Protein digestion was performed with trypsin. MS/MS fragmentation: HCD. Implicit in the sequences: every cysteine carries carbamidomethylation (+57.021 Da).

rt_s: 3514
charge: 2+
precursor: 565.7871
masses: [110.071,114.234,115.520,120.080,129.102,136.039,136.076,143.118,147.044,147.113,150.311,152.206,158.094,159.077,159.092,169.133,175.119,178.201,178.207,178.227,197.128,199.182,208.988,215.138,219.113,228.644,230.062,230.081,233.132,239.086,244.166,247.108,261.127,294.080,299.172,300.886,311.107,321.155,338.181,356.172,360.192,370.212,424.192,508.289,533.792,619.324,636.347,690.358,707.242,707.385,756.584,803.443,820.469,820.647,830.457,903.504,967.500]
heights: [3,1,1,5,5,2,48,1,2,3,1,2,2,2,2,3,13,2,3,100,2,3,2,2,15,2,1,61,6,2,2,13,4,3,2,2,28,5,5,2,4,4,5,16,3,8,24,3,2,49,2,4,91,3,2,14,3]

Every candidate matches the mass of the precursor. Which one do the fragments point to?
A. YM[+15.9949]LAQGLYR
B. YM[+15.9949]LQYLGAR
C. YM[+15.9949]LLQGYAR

A, namely YM[+15.9949]LAQGLYR.

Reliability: very strong, 99%
Peak assignments: 136.08 (immonium Y); 158.09 (y1-NH3); 175.12 (y1); 233.13 (internal-M[+15.9949]L-CO); 247.11 (b2-CH4SO); 261.13 (internal-M[+15.9949]L); 299.17 (internal-QGL); 311.11 (b2); 321.16 (y2-NH3); 338.18 (y2); 360.19 (b3-CH4SO); 370.21 (internal-LAQG); 424.19 (b3); 508.29 (y4); 533.79 (precursor-CH4SO^2); 619.32 (y5-NH3); 636.35 (y5); 690.36 (y6-NH3); 707.39 (y6); 803.44 (y7-NH3); 820.47 (y7); 903.50 (y8-CH4SO); 967.50 (y8)